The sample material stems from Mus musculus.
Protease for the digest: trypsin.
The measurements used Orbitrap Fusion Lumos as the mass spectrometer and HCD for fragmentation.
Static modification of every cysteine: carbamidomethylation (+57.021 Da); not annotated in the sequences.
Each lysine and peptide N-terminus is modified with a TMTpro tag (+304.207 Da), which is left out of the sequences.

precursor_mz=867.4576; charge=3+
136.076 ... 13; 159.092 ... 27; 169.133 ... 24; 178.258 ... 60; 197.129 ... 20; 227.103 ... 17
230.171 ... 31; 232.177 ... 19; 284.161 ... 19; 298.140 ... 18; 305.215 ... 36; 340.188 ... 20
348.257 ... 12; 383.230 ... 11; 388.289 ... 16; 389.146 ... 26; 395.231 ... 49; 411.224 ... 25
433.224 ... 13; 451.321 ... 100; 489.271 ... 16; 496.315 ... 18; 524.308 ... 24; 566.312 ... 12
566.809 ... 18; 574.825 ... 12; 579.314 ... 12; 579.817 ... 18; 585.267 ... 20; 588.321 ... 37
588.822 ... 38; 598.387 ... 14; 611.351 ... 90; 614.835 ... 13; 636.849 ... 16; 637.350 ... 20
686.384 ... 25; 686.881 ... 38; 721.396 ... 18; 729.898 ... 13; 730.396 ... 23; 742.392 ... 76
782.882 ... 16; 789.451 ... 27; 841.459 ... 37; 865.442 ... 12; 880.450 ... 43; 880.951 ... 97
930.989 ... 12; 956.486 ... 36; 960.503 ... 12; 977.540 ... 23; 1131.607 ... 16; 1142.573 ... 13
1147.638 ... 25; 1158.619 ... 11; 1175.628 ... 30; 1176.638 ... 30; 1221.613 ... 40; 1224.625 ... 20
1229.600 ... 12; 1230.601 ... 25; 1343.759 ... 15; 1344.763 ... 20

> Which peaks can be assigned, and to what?
451.321: y1, 611.351: y2, 742.392: y3, 841.459: y4, 956.486: y5, 1142.573: y6, 1229.600: y7, 789.451: b4, 395.231: b4^2, 977.540: b6, 489.271: b6^2, 1175.628: b8, 588.321: b8^2, 636.849: b9^2, 686.384: b10^2, 729.898: b11^2, 880.450: b13^2, 960.503: b6-17, 1158.619: b8-17, 579.314: b8-18^2, 1147.638: a8, 169.133: internal PV-28, 197.129: internal PV, 284.161: internal PVS, 389.146: internal SWD, 585.267: internal PVSWD, 159.092: Imm-W, 305.215: intact tag, 588.822: b8^2 13C, 637.350: b9^2 13C, 686.881: b10^2 13C, 1176.638: b8 13C

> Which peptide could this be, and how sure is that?
NRVDTSPTPVSWDVMCK
Estimated probability: 99%

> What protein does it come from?
NADH dehydrogenase [ubiquinone] 1 beta subcomplex subunit 8, mitochondrial (Ndufb8, Q9D6J5), residues 115 to 131; the same sequence is also encoded elsewhere (other genes: 1).

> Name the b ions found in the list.
b4, b6, b8, b9, b10, b11 and b13.